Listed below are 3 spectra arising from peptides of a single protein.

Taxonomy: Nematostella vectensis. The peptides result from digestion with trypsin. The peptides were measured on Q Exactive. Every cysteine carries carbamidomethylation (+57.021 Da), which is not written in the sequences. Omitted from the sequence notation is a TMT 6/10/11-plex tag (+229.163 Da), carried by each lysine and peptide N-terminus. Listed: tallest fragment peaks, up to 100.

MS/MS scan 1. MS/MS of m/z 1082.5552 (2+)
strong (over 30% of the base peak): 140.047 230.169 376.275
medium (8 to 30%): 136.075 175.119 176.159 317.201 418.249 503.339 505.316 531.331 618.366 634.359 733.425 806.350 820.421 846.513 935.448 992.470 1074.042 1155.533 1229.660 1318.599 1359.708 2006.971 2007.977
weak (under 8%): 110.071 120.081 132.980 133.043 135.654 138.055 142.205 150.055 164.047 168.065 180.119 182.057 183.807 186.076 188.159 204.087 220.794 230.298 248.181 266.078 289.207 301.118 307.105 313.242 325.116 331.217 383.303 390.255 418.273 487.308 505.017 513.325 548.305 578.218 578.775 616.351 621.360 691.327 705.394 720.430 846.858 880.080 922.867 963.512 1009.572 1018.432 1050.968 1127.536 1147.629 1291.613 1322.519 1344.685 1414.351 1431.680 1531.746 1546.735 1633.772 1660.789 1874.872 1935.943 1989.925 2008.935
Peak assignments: y1 +K 376.28 | y2 +E 505.32 | y3 +E 634.36 | y4 +V 733.43 | y5 +I 846.51 | y6 +Y 1009.57 | y8 +GY 1229.66 | y9 +D 1344.69 | y11 +SD 1546.74 | y12 +S 1633.77 | b1 +S 317.20 | b2 +T 418.25 | b3 +I 531.33 | b4 +S 618.37 | b5 +S 705.39 | b6 +D 820.42 | b7 +D 935.45 | b8 +G 992.47 | b9 +Y 1155.53 | b10 +Y 1318.60 | b11 +I 1431.68 | y2-H2O 487.31 | y3-H2O 616.35 | b3-H2O 513.33 | a1 289.21 | a2 390.26 | a3 503.34 | a9 1127.54 | precursor-NH3++ 1074.04 | immonium Y 136.08 | whole tag 230.17
Proposed peptide: STISSDDGYYIVEEK, high, 99%

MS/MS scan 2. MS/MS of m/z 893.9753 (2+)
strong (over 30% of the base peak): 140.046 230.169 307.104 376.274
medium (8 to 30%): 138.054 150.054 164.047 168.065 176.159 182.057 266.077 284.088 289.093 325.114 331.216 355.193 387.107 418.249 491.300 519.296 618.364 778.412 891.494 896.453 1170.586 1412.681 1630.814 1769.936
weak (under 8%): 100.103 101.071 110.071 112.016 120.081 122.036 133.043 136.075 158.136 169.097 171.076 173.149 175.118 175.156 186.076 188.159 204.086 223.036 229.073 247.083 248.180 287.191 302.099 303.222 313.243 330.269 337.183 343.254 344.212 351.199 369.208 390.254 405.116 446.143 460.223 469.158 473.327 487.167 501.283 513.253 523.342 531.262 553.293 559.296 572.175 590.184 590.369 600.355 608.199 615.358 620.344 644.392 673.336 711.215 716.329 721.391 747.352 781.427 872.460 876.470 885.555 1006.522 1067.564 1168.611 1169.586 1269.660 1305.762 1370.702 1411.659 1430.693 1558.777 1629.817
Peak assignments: y1 +K 376.27 | y2 +D 491.30 | y3 +E 620.34 | y4 +T 721.39 | y5 +G 778.41 | y6 +L 891.49 | y7 +D 1006.52 | y8 +Y 1169.59 | b1 +T 331.22 | b2 +S 418.25 | b3 +T 519.30 | b4 +V 618.36 | b5 +Y 781.43 | b6 +D 896.45 | b3-H2O 501.28 | b4-H2O 600.36 | a1 303.22 | a2 390.25 | a4 590.37 | immonium Y 136.08 | whole tag 230.17
Proposed peptide: TSTVYDLGTEDK, high, 99%

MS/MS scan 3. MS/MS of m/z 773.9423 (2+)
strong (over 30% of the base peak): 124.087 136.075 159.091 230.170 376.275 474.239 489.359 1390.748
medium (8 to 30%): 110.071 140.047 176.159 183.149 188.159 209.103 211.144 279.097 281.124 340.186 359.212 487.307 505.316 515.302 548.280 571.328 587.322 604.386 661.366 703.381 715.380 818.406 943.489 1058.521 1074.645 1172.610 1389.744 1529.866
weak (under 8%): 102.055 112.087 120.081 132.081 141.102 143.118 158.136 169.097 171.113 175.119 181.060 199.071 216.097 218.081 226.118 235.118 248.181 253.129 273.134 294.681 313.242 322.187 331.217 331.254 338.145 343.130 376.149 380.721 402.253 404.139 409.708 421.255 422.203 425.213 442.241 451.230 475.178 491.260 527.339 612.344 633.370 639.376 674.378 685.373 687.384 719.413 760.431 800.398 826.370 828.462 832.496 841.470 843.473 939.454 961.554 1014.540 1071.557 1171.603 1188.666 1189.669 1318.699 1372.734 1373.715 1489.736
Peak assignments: y1 +K 376.28 | y2 +L 489.36 | y3 +D 604.39 | y4 +D 719.41 | y5 +L 832.50 | y8 +DLQ 1188.67 | b1 +E 359.21 | b2 +D 474.24 | b3 +L 587.32 | b4 +Q 715.38 | b5 +L 828.46 | b6 +D 943.49 | b7 +D 1058.52 | b8 +L 1171.60 | a1 331.22 | a4 687.38 | immonium E 102.06 | whole tag 230.17
Proposed peptide: EDLQLDDLK, high, 99%

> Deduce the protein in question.
Bromodomain adjacent to zinc finger domain protein 1A (NEMVEDRAFT_v1g96382, A7RWX9).

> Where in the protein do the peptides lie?
STISSDDGYYIVEEK (242-256), EDLQLDDLK (396-404), TSTVYDLGTEDK (592-603).

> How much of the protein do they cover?
36 out of 685 residues (5%).